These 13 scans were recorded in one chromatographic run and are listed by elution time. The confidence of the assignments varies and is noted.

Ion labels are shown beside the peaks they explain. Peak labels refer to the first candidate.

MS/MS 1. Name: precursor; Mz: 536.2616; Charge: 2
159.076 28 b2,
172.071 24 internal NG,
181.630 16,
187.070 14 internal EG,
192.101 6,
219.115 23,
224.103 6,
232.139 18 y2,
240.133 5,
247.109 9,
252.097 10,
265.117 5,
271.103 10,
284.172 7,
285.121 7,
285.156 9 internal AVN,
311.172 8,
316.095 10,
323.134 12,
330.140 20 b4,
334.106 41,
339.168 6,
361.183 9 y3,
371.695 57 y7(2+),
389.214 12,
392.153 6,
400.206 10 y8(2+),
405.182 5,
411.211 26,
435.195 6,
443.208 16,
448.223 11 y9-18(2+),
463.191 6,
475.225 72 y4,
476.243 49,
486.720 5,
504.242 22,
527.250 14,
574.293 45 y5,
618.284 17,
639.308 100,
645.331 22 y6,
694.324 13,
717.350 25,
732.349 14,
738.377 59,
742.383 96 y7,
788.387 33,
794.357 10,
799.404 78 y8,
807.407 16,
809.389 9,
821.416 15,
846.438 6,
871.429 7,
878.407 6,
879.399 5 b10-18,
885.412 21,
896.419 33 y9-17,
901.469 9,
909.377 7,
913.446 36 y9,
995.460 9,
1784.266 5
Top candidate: SANGPAVNEGR
Confidence: high, 99%
Chemical formula: C42H70N16O17
Intensity explained: 45%
Bond coverage: 8 of 10
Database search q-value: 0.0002
Order not fixed by the main ion series: S1-A2, G10-R11

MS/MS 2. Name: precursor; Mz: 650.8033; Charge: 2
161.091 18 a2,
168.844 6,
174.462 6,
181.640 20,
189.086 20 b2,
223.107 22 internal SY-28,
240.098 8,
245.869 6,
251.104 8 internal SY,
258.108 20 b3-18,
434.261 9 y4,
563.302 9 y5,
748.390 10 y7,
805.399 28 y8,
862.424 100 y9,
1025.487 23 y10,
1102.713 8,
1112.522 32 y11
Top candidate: TSSYGGGQESTVK
Confidence: high, 99%
Chemical formula: C53H85N15O23
Intensity explained: 84%
Bond coverage: 7 of 12
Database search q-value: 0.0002
Order not fixed by the main ion series: T1-S2, G7-Q8, S10-K13

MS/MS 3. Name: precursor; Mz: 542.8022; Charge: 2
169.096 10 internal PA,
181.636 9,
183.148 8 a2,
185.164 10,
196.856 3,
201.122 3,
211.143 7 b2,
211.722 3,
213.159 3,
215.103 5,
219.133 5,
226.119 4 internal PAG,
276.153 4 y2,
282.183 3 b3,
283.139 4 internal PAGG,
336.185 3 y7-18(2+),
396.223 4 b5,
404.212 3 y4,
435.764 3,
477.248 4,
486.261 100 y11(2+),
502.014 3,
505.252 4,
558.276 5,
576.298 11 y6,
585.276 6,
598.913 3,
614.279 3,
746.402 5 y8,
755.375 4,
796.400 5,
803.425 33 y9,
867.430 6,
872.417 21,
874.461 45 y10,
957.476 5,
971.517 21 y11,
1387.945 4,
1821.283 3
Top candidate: IPAGGIATGAEK
Confidence: high, 99%
Chemical formula: C47H81N13O16
Intensity explained: 69%
Bond coverage: 8 of 11
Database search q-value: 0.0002
Order not fixed by the main ion series: A7-T8, G9-A10, E11-K12

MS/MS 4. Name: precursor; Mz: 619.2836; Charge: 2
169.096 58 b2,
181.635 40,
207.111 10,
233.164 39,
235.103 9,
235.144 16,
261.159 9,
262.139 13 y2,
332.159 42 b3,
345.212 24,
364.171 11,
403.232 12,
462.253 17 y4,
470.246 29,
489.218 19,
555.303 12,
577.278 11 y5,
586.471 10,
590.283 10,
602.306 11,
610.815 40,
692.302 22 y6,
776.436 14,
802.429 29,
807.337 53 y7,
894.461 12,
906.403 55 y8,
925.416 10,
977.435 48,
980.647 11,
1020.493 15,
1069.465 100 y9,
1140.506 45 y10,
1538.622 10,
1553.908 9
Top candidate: PAYVDDDTVDK
Confidence: high, 99%
Chemical formula: C53H80N12O22
Intensity explained: 48%
Bond coverage: 8 of 10
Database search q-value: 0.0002
Order not fixed by the main ion series: T8-V9, D10-K11

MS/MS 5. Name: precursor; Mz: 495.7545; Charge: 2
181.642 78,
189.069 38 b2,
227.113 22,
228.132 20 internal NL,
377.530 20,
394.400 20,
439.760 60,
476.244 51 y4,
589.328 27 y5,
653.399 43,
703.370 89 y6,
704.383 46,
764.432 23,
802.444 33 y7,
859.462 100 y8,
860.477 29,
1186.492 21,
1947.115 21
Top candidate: MGVNLETAR
Confidence: high, 99%
Chemical formula: C40H71N13O14S
Intensity explained: 48%
Bond coverage: 5 of 8
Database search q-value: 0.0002
Order not fixed by the main ion series: E6-R9

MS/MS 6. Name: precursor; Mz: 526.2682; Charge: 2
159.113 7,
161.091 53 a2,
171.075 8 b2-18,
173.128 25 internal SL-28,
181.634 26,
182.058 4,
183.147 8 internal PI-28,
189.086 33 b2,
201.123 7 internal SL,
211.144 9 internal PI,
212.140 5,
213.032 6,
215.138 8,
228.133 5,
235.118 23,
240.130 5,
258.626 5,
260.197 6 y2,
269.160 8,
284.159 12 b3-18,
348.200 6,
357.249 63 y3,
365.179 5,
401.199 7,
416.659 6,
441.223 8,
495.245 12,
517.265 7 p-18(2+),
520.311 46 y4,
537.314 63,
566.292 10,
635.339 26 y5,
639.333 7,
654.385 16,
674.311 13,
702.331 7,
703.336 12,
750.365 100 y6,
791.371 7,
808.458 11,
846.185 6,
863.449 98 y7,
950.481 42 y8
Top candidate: TSLDDYPIK
Confidence: high, 99%
Chemical formula: C47H74N10O17
Intensity explained: 65%
Bond coverage: 7 of 8
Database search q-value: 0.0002
Order not fixed by the main ion series: I8-K9

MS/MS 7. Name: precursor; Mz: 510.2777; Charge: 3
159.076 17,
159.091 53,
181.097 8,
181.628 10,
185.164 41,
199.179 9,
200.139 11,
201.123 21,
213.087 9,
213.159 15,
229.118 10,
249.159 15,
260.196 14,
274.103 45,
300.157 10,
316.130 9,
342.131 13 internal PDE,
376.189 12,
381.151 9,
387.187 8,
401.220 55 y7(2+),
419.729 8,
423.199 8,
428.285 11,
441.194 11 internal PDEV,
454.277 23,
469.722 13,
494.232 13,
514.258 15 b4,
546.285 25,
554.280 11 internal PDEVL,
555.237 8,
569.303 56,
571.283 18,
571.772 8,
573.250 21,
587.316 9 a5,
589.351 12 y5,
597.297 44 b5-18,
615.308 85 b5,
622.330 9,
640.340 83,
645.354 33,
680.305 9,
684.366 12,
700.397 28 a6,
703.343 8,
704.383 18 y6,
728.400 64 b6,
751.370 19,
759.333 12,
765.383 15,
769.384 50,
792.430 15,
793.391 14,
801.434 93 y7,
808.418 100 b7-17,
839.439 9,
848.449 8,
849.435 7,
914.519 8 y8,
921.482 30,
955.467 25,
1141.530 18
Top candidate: RVEETLPDEVLTK
Confidence: fairly high, 90%
Chemical formula: C66H113N17O24
Intensity explained: 38%
Bond coverage: 5 of 12
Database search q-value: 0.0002
Order not fixed by the main ion series: R1-E4, E9-K13

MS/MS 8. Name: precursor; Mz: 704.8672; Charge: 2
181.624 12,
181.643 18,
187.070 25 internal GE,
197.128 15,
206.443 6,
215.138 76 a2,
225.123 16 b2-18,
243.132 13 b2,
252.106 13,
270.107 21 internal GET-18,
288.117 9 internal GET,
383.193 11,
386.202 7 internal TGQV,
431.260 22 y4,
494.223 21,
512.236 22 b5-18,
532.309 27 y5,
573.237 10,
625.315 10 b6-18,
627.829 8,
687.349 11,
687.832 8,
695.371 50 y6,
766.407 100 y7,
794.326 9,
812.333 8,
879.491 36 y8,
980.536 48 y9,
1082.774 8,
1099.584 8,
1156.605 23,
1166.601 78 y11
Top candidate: EIGETIAYTGQVK
Confidence: high, 99%
Chemical formula: C62H101N15O22
Intensity explained: 75%
Bond coverage: 7 of 12
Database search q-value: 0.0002
Order not fixed by the main ion series: E1-I2, G3-E4, G10-K13

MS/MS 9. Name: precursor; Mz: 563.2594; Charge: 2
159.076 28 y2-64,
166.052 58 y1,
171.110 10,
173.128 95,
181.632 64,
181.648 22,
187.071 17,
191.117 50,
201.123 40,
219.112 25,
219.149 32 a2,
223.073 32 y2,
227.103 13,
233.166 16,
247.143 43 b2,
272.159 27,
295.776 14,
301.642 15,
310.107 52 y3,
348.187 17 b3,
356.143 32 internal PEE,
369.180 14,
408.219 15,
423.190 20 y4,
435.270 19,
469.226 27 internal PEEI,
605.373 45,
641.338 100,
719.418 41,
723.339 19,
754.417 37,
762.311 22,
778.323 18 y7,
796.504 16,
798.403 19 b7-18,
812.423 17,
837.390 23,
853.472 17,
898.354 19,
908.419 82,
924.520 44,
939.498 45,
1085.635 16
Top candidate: VFTPEEISGM(ox)
Confidence: high, 99%
Chemical formula: C49H76N10O18S
Intensity explained: 27%
Bond coverage: 6 of 9
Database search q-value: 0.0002
Order not fixed by the main ion series: V1-F2, P4-E6

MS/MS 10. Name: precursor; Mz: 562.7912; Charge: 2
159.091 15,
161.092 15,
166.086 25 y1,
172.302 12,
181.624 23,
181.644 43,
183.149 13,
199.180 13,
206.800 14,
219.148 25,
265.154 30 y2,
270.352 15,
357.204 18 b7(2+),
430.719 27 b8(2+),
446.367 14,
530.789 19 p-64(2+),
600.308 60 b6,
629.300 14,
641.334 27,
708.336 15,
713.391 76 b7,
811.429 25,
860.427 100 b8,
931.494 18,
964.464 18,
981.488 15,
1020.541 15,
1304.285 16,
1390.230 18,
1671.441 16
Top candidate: RLGASDIM(ox)VF
Confidence: medium, 75%

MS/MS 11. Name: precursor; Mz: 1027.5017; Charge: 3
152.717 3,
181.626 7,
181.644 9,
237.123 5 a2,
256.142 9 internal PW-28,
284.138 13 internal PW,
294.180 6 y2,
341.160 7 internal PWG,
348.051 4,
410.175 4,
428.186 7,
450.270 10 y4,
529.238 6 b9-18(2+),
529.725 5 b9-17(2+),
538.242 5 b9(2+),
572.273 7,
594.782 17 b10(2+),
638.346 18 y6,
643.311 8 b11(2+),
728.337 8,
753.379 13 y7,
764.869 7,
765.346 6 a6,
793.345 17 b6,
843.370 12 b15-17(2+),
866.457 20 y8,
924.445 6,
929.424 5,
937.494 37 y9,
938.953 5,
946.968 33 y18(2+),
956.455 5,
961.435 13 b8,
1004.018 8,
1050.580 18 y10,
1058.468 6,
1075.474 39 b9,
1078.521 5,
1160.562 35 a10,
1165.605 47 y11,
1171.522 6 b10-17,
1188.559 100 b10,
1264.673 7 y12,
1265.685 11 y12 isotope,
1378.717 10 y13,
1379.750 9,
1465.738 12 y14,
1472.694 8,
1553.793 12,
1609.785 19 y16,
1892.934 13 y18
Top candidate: TYQERDPANLPWGSSNVDIAIDSTGVFK
Confidence: high, 99%
Chemical formula: C136H206N36O46
Intensity explained: 82%
Bond coverage: 17 of 27
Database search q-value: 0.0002
Order not fixed by the main ion series: T1-D6, P7-A8, G13-S14, S23-T24, G25-V26, F27-K28

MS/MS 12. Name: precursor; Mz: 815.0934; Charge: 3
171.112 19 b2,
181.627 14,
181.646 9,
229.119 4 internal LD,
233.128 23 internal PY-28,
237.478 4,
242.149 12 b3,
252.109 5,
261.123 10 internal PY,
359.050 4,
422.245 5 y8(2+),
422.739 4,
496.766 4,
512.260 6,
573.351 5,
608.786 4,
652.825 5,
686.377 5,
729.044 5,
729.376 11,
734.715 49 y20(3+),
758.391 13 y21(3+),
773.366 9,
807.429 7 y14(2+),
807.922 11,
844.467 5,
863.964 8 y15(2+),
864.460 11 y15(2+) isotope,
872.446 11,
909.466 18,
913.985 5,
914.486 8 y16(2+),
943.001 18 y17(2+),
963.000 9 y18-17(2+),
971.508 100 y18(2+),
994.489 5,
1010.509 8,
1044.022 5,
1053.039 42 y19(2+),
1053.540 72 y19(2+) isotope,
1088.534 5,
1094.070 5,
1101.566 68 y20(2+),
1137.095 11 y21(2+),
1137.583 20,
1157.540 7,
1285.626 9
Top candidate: AVAPYGGTLNELWLDRDLGIGGR
Confidence: fairly high, 90%
Chemical formula: C109H171N31O33
Intensity explained: 70%
Bond coverage: 9 of 22
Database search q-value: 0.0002
Order not fixed by the main ion series: A1-V2, N10-D15, R16-R23

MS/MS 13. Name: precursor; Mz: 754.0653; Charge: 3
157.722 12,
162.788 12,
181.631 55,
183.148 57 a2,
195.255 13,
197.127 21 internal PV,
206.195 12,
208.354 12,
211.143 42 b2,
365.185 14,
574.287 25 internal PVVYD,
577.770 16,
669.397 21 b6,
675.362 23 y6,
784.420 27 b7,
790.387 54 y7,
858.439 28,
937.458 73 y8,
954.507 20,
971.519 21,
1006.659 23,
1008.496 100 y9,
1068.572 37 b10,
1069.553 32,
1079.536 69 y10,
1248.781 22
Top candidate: PIPVVYDLGNLAAFDSNVLDK
Confidence: fairly high, 90%
Chemical formula: C104H162N24O32
Intensity explained: 65%
Bond coverage: 9 of 20
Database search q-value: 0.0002
Order not fixed by the main ion series: P1-I2, P3-Y6, L8-N10, S16-K21

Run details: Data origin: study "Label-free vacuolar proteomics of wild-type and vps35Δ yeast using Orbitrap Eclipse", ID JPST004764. Sample species: Saccharomyces cerevisiae. Sample conditions: strain: BY4741; material: isolated vacuoles; genotype: wild type; time: stationary phase. The proteins underwent trypsin digestion. Precursors were fragmented using HCD; instrument: Orbitrap Eclipse.